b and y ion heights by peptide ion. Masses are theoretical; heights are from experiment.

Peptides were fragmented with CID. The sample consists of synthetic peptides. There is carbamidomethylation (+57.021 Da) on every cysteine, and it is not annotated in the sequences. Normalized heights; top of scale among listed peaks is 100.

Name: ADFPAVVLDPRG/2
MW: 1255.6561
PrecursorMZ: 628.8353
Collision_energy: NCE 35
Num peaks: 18
329.193 24 y3+
334.140 1 b3+
431.193 1 b4+
444.220 9 y4+
462.269 17 y9++
502.230 3 b5+
535.803 15 y10++
557.304 12 y5+
591.319 15 b11++
593.317 3 y11++
601.298 100 b6+
656.373 17 y6+
700.366 8 b7+
755.441 5 y7+
813.451 9 b8+
826.478 2 y8+
923.531 8 y9+
928.477 10 b9+

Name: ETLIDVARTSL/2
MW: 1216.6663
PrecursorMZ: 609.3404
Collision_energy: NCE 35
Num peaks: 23
219.134 8 y2+
231.098 3 b2+
320.182 11 y3+
344.182 15 b3+
437.753 3 y8++
449.753 3 b8++
457.266 18 b4+
476.283 42 y4+
494.295 11 y9++
500.277 8 b9++
543.793 39 b10++
544.819 11 y10++
547.320 75 y5+
572.293 9 b5+
646.388 26 y6+
671.361 13 b6+
742.398 13 b7+
761.415 100 y7+
874.499 25 y8+
898.499 23 b8+
987.583 9 y9+
999.547 11 b9+
1086.579 5 b10+

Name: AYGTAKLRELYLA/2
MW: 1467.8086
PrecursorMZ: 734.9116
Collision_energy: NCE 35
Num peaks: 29
235.108 7 b2+
292.129 10 b3+
366.202 4 y3+
393.177 5 b4+
431.251 2 b8++
464.214 6 b5+
479.286 3 y4+
495.772 6 b9++
503.308 4 y8++
538.827 10 y9++
552.314 15 b10++
589.351 11 y10++
592.309 6 b6+
608.329 2 y5+
617.861 44 y11++
633.846 59 b11++
690.388 100 b12++
699.393 25 y12++
705.393 17 b7+
764.430 19 y6+
861.494 6 b8+
877.514 28 y7+
990.537 9 b9+
1005.609 18 y8+
1076.646 15 y9+
1103.621 20 b10+
1177.694 3 y10+
1234.715 11 y11+
1266.684 11 b11+

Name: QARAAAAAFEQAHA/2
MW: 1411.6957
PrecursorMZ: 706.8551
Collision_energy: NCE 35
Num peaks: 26
227.114 15 y2+
298.151 6 y3+
426.210 5 y4+
427.241 5 b4+
429.733 3 b9++
458.220 1 y9++
494.254 6 b10++
498.278 3 b5+
555.252 8 y5+
558.283 9 b11++
569.315 7 b6+
593.802 17 b12++
607.307 5 y12++
640.353 20 b7+
642.826 3 y13++
662.331 65 b13++
711.390 9 b8+
773.358 7 y7+
844.395 7 y8+
858.458 23 b9+
915.432 3 y9+
986.469 4 y10+
987.501 33 b10+
1115.559 28 b11+
1186.596 100 b12+
1213.607 1 y12+

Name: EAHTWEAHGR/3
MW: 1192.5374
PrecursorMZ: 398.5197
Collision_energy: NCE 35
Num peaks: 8
185.103 60 y3++
220.622 100 y4++
232.140 40 y2+
369.199 80 y3+
378.183 60 y6++
428.707 100 y7++
440.236 40 y4+
497.236 40 y8++

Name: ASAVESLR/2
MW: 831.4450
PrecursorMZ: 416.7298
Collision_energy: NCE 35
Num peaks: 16
159.076 15 b2+
175.119 5 y1+
230.114 10 b3+
288.203 6 y2+
302.177 6 y5++
329.182 34 b4+
337.695 24 y6++
375.235 27 y3+
381.211 13 y7++
458.225 10 b5+
504.278 100 y4+
545.257 3 b6+
603.346 44 y5+
658.341 3 b7+
674.383 53 y6+
761.415 3 y7+

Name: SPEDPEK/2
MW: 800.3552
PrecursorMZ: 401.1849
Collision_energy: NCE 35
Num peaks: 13
147.113 9 y1+
185.092 17 b2+
244.621 1 y4++
309.142 1 y5++
314.135 7 b3+
357.669 100 y6++
373.208 86 y3+
429.162 60 b4+
488.235 14 y4+
526.214 1 b5+
617.278 46 y5+
655.257 12 b6+
714.330 5 y6+

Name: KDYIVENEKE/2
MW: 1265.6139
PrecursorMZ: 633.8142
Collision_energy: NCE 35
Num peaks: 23
244.129 41 b2+
276.155 24 y2+
310.176 2 b5++
374.180 3 y6++
405.198 7 y3+
407.193 18 b3+
430.722 1 y7++
496.240 3 b8++
512.253 2 y8++
519.241 43 y4+
520.277 59 b4+
560.288 19 b9++
569.767 26 y9++
619.345 80 b5+
648.284 56 y5+
747.352 100 y6+
748.388 79 b6+
860.436 39 y7+
862.430 16 b7+
991.473 90 b8+
1023.499 66 y8+
1119.568 19 b9+
1138.526 100 y9+

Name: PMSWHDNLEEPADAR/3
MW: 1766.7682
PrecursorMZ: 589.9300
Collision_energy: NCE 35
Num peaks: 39
175.119 3 y1+
229.101 4 b2+
246.156 45 y2+
265.140 23 y5++
316.133 3 b3+
320.139 4 b5++
329.661 2 y6++
361.183 5 y3+
377.652 6 b6++
394.183 2 y7++
432.220 6 y4+
434.674 11 b7++
450.725 1 y8++
491.216 25 b8++
502.212 6 b4+
507.746 9 y9++
529.273 85 y5+
555.737 44 b9++
565.260 28 y10++
620.259 66 b10++
633.789 14 y11++
639.271 12 b5+
658.315 100 y6+
668.785 14 b11++
704.304 23 b12++
726.829 14 y12++
754.298 20 b6+
761.817 43 b13++
770.345 71 y13++
787.358 28 y7+
797.336 4 b14++
835.865 19 y14++
868.341 5 b7+
900.442 10 y8+
981.425 4 b8+
1014.485 4 y9+
1110.467 4 b9+
1129.512 2 y10+
1239.510 14 b10+